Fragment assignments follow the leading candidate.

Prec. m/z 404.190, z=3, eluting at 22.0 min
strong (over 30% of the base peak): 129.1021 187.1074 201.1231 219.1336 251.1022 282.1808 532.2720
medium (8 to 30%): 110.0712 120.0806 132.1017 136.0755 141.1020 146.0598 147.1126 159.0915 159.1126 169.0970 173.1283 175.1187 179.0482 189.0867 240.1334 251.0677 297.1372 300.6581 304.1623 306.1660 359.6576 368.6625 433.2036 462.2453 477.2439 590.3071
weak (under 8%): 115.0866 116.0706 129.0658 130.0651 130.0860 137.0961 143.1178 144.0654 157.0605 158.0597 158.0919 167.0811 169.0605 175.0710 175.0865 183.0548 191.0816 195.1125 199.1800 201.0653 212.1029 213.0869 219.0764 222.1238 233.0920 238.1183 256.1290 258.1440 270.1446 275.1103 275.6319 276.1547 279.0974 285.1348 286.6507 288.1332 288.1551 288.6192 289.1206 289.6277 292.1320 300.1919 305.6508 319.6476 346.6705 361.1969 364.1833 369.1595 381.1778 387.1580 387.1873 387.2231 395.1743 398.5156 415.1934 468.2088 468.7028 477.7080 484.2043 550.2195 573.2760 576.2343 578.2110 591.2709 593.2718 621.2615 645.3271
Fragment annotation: {"110.0712": "imm(H)", "158.0919": "y1-NH3", "159.0915": "imm(W)", "175.1187": "y1", "222.1238": "b2-H2O", "240.1334": "b2", "286.6507": "y4-H2O++", "361.1969": "y2", "364.1833": "y5++", "398.5156": "p-NH3+++", "462.2453": "y3", "477.7080": "y7-NH3++", "484.2043": "b4", "573.2760": "y4-NH3", "590.3071": "y4", "621.2615": "b5"}
Candidate sequences:
1. [Gln->pyro-Glu]-QKEDHQTWR (prob. 0.90)
Modifications: cyclisation to pyroglutamate on the N-terminus; Chemical formula: C52H75N17O17; Monoisotopic mass: 1209.5527 Da; Matched intensity: 12%; Cleavages seen: 6 of 8; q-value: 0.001; Source protein: Solute carrier family 12 member 5 (SLC12A5, A8KC65); Location: 834-842; Taxon: Bos taurus; Neutral mass: 1209.548 Da; Residues the ladder does not order: Q1-K2, E3-D4

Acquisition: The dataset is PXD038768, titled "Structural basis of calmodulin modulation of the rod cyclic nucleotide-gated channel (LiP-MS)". The sample was prepared from Bos taurus. Experimental condition: material: rod outer segment membranes. Proteins were proteolysed with trypsin. Mass spectrometer: Orbitrap Exploris 480. Fragmentation method: HCD.